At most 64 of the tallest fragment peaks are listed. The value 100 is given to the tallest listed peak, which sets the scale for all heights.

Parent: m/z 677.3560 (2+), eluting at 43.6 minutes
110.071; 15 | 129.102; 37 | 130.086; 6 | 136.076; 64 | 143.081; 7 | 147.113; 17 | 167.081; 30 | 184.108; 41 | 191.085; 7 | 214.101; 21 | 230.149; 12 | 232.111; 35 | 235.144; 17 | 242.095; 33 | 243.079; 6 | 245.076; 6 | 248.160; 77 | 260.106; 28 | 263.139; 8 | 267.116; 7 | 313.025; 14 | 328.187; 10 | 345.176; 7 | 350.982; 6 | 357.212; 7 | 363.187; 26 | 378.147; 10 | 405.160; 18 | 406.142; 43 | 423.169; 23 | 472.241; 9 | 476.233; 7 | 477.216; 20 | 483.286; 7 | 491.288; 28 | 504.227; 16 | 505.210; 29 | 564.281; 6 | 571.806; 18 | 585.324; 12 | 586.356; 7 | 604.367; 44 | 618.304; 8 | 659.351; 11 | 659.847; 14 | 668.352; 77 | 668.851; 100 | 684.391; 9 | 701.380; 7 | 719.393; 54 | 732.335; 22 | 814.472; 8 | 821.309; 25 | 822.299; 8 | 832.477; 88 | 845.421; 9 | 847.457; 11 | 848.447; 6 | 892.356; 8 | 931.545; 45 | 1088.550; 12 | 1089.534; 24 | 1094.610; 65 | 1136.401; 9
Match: QMYVLDIKDTK
Match confidence: secure, 99%
Close rivals: nothing close
PTMs: none; Chemical formula: C60H100N14O19S; Organism: Homo sapiens; Precursor neutral mass: 1352.697 Da; Residues the ladder does not order: Q1-M2, I7-K8
Assignments: 147.113: y1 +K; 248.160: y2 +T; 363.187: y3 +D; 604.367: y5 +IK; 719.393: y6 +D; 832.477: y7 +L; 931.545: y8 +V; 1094.610: y9 +Y; 260.106: b2 +QM; 423.169: b3 +Y; 129.102: y1-H2O; 130.086: y1-NH3; 230.149: y2-H2O; 345.176: y3-H2O; 586.356: y5-H2O; 701.380: y6-H2O; 814.472: y7-H2O; 242.095: b2-H2O; 243.079: b2-NH3; 405.160: b3-H2O; 406.142: b3-NH3; 504.227: b4-H2O; 505.210: b4-NH3; 732.335: b6-H2O; 845.421: b7-H2O; 1088.550: b9-H2O; 1089.534: b9-NH3; 232.111: a2; 668.352: precursor-H2O^2; 668.851: precursor-NH3^2; 235.144: int YV-CO; 263.139: int YV; 328.187: int VLD; 357.212: int DIK; 472.241: int DIKD; 136.076: Imm-Y

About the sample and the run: Species of origin: Homo sapiens. MS2 fragmentation method: HCD.